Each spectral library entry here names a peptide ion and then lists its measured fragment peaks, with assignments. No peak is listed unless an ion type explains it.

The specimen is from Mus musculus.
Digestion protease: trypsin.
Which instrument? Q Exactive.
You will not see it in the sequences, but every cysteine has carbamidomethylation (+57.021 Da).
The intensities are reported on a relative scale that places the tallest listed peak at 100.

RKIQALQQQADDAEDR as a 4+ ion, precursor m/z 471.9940
mz:175.118 int:100 y1
mz:290.145 int:58 y2
mz:355.736 int:43 b6^2+
mz:411.254 int:46 b7-NH3^2+
mz:419.767 int:38 b7^2+
mz:483.798 int:34 b8^2+
mz:490.224 int:86 y4
mz:597.384 int:43 b5
mz:605.250 int:83 y5
mz:710.462 int:34 b6
mz:720.275 int:93 y6
mz:791.316 int:52 y7
Reliability: almost certain

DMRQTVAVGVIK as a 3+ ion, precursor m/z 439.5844
mz:101.071 int:52 immonium Q
mz:104.052 int:10 immonium M
mz:129.102 int:100 y1-H2O
mz:130.086 int:31 y1-NH3
mz:147.112 int:62 y1
mz:219.079 int:26 a2
mz:228.134 int:49 internal-AVG
mz:242.184 int:16 y2-H2O
mz:256.164 int:25 internal-VGV
mz:260.196 int:89 y2
mz:307.639 int:25 b5-H2O^2+
mz:327.201 int:34 internal-VAVG
mz:403.174 int:22 b3
mz:416.287 int:68 y4
mz:515.353 int:33 y5
mz:531.232 int:20 b4
mz:586.392 int:79 y6
mz:604.285 int:37 a5
mz:614.270 int:53 b5-H2O
mz:632.280 int:70 b5
Reliability: almost certain